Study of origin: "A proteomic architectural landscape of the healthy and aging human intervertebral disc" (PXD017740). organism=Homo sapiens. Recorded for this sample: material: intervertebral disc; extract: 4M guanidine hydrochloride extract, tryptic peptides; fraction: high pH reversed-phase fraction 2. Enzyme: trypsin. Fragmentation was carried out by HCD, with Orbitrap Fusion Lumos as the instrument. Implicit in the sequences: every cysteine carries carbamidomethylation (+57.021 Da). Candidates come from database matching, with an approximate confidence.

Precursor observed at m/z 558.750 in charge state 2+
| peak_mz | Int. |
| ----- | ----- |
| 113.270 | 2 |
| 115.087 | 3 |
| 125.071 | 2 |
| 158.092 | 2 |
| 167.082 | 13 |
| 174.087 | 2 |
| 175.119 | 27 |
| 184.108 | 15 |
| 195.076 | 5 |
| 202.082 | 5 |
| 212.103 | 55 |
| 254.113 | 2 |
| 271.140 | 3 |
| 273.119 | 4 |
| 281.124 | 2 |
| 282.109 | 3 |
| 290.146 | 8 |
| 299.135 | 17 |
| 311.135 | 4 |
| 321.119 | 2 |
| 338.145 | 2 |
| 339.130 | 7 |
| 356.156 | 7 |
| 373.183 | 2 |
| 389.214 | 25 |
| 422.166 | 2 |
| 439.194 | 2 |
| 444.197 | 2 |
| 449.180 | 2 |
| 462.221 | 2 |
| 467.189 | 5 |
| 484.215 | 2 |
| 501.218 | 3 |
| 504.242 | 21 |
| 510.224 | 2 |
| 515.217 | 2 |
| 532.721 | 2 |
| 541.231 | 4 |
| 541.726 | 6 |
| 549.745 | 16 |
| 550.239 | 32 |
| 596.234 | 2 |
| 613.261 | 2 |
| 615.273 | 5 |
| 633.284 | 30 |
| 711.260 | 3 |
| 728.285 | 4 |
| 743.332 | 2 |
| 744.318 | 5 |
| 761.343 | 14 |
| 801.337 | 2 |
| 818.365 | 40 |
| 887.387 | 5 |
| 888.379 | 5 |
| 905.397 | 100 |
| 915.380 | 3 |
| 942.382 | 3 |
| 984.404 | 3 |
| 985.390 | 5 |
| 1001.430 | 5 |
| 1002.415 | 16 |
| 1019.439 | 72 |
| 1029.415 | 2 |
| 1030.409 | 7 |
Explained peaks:
y1 +R	175.119
y2 +D	290.146
y3 +V	389.214
y4 +D	504.242
y5 +E	633.284
y6 +Q	761.343
y7 +G	818.365
y8 +S	905.397
y9 +N	1019.439
y9^2	510.224
b2 +PN	212.103
b3 +S	299.135
b4 +G	356.156
b5 +Q	484.215
b6 +E	613.261
b7 +D	728.285
b9 +VD	942.382
y1-NH3	158.092
y2-NH3	273.119
y5-H2O	615.273
y6-H2O	743.332
y6-NH3	744.318
y7-NH3	801.337
y8-H2O	887.387
y8-H2O^2	444.197
y9-H2O	1001.430
y9-NH3	1002.415
y9-H2O^2	501.218
b2-NH3	195.076
b3-H2O	281.124
b3-NH3	282.109
b4-H2O	338.145
b4-NH3	339.130
b5-NH3	467.189
b6-NH3	596.234
b7-NH3	711.260
a2	184.108
a3	271.140
prec-H2O^2	549.745
prec-NH3^2	550.239
NS-CO internal	174.087
NS internal	202.082
Candidate: PNSGQEDVDR - confident
PTMs: none; Formula: C43H69N15O20; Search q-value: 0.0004; Protein match: Cartilage oligomeric matrix protein (COMP, P49747); Taxon: Homo sapiens; Neutral mass: 1115.485 Da